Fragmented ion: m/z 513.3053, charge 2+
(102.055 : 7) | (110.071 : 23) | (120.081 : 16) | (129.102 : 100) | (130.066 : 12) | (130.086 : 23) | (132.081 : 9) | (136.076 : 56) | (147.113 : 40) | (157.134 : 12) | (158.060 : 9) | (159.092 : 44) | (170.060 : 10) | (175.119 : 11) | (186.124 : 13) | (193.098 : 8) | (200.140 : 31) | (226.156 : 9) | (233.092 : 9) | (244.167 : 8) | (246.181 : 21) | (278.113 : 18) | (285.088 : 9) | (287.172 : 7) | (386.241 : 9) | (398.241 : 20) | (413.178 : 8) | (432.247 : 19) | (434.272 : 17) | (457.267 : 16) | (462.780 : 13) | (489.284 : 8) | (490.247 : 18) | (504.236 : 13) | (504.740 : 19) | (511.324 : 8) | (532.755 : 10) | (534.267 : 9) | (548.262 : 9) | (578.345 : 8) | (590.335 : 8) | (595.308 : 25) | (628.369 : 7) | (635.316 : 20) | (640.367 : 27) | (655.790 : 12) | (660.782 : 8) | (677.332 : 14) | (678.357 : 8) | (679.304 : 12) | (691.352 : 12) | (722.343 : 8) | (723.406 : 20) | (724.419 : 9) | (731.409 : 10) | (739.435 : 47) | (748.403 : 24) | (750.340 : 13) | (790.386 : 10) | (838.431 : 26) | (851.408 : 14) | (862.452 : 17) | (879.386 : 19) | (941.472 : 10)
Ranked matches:
1. TGKVELPGPK | 99%
Modifications: none | Molecular formula: C46H80N12O14 | Calculated monoisotopic mass: 1024.5917 Da | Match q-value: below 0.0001 | Protein's organism: Cellulophaga lytica | Neutral mass: 1024.596 Da | Residues whose order the peaks leave open: P7-G8
Peaks accounted for:
(102.055 : 7) imm E | (110.071 : 23) ? | (120.081 : 16) ? | (129.102 : 100) y1-H2O | (130.066 : 12) ? | (130.086 : 23) y1-NH3 | (132.081 : 9) ? | (136.076 : 56) ? | (147.113 : 40) y1 | (157.134 : 12) ? | (158.060 : 9) ? | (159.092 : 44) ? | (170.060 : 10) ? | (175.119 : 11) ? | (186.124 : 13) ? | (193.098 : 8) ? | (200.140 : 31) ? | (226.156 : 9) y2-H2O | (233.092 : 9) ? | (244.167 : 8) y2 | (246.181 : 21) ? | (278.113 : 18) ? | (285.088 : 9) ? | (287.172 : 7) b3 | (386.241 : 9) b4 | (398.241 : 20) y4 | (413.178 : 8) ? | (432.247 : 19) ? | (434.272 : 17) y8++ | (457.267 : 16) ? | (462.780 : 13) y9++ | (489.284 : 8) ? | (490.247 : 18) ? | (504.236 : 13) ? | (504.740 : 19) ? | (511.324 : 8) y5 | (532.755 : 10) ? | (534.267 : 9) ? | (548.262 : 9) ? | (578.345 : 8) ? | (590.335 : 8) ? | (595.308 : 25) ? | (628.369 : 7) b6 | (635.316 : 20) ? | (640.367 : 27) y6 | (655.790 : 12) ? | (660.782 : 8) ? | (677.332 : 14) ? | (678.357 : 8) ? | (679.304 : 12) ? | (691.352 : 12) ? | (722.343 : 8) ? | (723.406 : 20) ? | (724.419 : 9) ? | (731.409 : 10) ? | (739.435 : 47) y7 | (748.403 : 24) ? | (750.340 : 13) ? | (790.386 : 10) ? | (838.431 : 26) ? | (851.408 : 14) ? | (862.452 : 17) ? | (879.386 : 19) ? | (941.472 : 10) ?

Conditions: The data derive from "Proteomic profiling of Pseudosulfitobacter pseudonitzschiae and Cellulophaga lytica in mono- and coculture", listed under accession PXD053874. The study's record names Cellulophaga lytica and Pseudosulfitobacter pseudonitzschiae. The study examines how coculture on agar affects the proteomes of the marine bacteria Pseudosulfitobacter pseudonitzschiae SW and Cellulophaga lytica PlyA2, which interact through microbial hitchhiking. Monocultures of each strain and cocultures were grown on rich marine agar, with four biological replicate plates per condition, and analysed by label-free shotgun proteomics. The sample: material: cells from agar colonies; medium: RMAR agar (1.2% agar). Digest: trypsin. Note that the data were acquired on Orbitrap Exploris 480 with HCD fragmentation.